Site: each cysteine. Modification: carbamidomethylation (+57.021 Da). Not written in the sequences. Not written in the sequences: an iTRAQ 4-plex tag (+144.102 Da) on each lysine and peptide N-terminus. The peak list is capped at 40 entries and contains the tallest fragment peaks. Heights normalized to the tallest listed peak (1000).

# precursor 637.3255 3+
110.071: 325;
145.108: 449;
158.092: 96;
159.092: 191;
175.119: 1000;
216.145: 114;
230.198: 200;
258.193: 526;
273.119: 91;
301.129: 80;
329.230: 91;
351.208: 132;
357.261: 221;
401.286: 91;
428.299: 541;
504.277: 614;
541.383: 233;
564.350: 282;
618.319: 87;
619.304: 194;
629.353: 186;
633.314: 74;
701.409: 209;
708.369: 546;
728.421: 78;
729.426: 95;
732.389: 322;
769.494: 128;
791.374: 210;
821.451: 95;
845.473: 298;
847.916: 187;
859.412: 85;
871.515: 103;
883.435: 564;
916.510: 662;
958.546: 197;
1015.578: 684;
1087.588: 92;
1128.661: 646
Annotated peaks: 175.119 y1 +R, 504.277 y4 +VTE, 618.319 y5 +N, 791.374 y12++, 847.916 y13++ +I, 216.145 b1 +A, 329.230 b2 +I, 629.353 b4 +WN, 728.421 b5 +V, 158.092 y1-NH3, 159.092 imm(W), 145.108 whole tag
Interpretation: AIWNVINWENVTER plus a sodium ion in place of a proton (+21.982 Da), site not determined (confidence 90%)
Neutral mass: 1908.955 Da

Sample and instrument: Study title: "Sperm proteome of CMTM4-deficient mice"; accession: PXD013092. Sample species: Mus musculus. The sample: material: sperm; itraq mix: Cmtm4 knockout and wild type. Digestion was done with trypsin. For these measurements the instrument was Q Exactive.